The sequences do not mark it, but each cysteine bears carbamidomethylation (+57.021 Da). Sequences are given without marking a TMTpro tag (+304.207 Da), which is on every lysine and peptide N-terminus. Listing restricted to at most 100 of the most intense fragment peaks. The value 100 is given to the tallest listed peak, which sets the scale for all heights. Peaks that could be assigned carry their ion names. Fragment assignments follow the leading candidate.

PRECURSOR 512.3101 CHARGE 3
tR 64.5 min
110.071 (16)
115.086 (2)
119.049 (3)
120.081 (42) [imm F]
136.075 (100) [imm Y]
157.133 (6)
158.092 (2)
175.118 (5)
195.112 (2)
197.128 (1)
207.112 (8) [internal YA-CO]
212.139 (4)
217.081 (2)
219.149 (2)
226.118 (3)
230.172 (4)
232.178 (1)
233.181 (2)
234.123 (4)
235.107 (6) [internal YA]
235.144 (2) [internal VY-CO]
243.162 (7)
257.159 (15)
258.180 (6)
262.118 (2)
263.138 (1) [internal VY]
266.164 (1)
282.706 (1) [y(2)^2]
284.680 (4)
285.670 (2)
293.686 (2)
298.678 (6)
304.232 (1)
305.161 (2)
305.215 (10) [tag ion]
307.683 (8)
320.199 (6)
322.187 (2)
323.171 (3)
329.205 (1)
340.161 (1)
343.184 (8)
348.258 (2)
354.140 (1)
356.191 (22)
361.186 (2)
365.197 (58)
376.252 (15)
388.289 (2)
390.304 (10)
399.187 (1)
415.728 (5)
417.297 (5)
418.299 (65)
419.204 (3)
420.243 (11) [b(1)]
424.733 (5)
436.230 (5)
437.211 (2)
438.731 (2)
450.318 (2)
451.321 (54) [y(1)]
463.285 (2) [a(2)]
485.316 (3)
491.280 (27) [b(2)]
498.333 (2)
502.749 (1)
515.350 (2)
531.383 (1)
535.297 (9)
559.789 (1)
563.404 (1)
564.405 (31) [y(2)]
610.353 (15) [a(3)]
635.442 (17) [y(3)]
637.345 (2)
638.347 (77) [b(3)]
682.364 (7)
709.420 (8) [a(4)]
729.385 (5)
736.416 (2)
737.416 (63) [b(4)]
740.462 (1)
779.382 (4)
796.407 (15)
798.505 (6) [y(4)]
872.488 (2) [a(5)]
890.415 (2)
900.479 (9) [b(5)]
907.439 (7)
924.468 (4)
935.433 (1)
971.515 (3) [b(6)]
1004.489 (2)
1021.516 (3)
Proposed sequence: DAFVYAIK
Reliability: 99%
Calculated mass: 1533.9052 Da | Mass error: +2.1 ppm | Explained intensity: 54% | Backbone bonds with an ion: 7 of 7 | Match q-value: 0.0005 | Source protein: Transmembrane 9 superfamily member 3 (TM9SF3, Q9HD45) | Organism: Homo sapiens
Likely co-fragmented peptide: LPPQNFVNFR (3+), giving y(1) 175.12, y(2) 322.19, y(3) 436.23, b(2) 515.35, y(4) 535.30, y(5) 682.36, b(4) 740.46, y(6) 796.41, y(7) 924.47, y(8) 1021.52

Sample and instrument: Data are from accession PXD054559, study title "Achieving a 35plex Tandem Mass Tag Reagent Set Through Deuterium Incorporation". The sample was taken from Homo sapiens. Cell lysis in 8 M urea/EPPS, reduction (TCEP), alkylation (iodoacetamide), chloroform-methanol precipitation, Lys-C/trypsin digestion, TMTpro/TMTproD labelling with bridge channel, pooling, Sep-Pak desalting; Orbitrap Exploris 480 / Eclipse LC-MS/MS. Conditions of this sample: material: cells. Cleaved with trypsin. Fragmented by HCD.